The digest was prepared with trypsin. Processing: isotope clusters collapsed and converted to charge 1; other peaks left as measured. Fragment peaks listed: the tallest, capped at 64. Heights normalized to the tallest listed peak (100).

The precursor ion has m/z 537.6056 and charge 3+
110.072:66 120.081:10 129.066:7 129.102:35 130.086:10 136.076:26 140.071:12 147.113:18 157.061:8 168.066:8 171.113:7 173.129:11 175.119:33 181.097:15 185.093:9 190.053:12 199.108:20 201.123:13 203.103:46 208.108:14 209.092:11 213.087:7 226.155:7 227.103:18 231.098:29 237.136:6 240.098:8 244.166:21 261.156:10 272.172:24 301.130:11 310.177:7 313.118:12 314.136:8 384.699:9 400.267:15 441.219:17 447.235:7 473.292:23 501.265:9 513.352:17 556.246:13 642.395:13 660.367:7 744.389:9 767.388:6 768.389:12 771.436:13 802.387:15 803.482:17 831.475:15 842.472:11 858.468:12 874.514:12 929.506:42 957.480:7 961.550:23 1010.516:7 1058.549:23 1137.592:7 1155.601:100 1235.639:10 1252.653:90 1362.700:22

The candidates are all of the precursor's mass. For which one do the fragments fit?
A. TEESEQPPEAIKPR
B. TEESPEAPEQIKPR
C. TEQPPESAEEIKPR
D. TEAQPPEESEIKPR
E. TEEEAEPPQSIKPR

Answer C: TEQPPESAEEIKPR.

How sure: 99%
Explained peaks: 175.119 is y1 | 199.108 is internal PE-CO | 203.103 is a2 | 209.092 is internal PE-H2O | 213.087 is b2-H2O | 226.155 is internal KP | 227.103 is internal PE | 231.098 is b2 | 272.172 is y2 | 314.136 is internal PES | 400.267 is y3 | 513.352 is y4 | 642.395 is y5 | 771.436 is y6 | 842.472 is y7 | 929.506 is y8 | 1058.549 is y9 | 1137.592 is y10-H2O | 1155.601 is y10 | 1235.639 is y11-NH3 | 1252.653 is y11 | 1362.700 is y12-H2O